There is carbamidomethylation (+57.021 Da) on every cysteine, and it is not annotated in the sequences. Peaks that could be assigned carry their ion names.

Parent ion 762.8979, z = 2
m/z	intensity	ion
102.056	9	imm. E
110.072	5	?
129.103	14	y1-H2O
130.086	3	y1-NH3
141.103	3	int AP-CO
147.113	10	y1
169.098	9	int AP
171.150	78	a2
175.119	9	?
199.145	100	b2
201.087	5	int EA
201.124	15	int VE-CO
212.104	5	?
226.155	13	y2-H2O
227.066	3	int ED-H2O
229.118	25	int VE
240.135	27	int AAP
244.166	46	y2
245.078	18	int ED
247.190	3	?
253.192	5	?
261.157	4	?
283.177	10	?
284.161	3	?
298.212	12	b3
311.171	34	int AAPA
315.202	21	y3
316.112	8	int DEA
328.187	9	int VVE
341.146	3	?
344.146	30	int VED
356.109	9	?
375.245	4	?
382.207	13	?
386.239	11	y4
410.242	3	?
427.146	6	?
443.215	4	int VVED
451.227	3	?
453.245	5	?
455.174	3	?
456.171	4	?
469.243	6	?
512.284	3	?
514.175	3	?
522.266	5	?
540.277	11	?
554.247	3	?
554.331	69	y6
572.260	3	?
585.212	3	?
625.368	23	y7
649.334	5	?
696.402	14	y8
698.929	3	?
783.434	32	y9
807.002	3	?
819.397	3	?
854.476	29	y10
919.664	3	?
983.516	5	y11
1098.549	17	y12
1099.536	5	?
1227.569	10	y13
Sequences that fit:
1. VVVEDEASAAPAAAPK, confident
Modifications: none
Chemical formula: C66H109N17O24
Precursor mass error: -1.2 ppm
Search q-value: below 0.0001
Neutral mass: 1523.781 Da
Residues whose order the peaks leave open: P11-A12

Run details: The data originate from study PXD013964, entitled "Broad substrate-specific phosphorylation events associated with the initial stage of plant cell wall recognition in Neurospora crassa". organism=Neurospora crassa. Conditions of this sample: strain: FGSC 2489; genotype: wild type; medium: Vogel's salts, pre-grown on 2% sucrose; treatment: D-xylose; dose: 2 mM; time: 2 minute. Proteolytic enzyme: trypsin. Instrument = Q Exactive.